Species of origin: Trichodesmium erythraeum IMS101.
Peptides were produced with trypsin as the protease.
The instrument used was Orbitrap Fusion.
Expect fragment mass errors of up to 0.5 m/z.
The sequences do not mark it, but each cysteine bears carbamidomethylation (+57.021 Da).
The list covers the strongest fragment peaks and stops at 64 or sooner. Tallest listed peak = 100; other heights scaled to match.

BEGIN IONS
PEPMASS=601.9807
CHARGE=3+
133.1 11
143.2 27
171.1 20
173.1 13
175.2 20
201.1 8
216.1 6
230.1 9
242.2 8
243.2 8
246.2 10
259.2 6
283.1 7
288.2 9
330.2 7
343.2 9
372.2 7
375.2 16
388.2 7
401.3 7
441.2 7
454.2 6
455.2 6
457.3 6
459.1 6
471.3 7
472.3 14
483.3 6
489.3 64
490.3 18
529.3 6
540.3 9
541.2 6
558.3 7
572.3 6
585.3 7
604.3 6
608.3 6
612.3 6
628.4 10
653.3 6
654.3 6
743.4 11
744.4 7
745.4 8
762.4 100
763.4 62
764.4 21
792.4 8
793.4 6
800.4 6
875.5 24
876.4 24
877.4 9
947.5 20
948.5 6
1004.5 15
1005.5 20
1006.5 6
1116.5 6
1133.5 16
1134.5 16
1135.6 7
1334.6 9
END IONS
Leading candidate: AVATQSLEELCINSIR, 0.99
Elemental formula: C75H130N22O27S
Mass error: +0.3 ppm
Cleavages seen: 12 of 15
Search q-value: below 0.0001
From protein: Transketolase (Tery_0450, Q119B5)
Protein's organism: Trichodesmium erythraeum
Measured neutral mass: 1802.920 Da
Stretches of unproven order: A1-V2, Q5-S6, C11-I12
Peak identities:
175.2 → y1
288.2 → y2
375.2 → y3
489.3 → y4
762.4 → y6
875.5 → y7
1004.5 → y8
1133.5 → y9
171.1 → b2
242.2 → b3
343.2 → b4
558.3 → b6
800.4 → b8
472.3 → y4-NH3
585.3 → y5-NH3
745.4 → y6-NH3
1116.5 → y9-NH3
454.2 → b5-NH3
540.3 → b6-H2O
653.3 → b7-H2O
143.2 → a2
490.3 → y4 13C
763.4 → y6 13C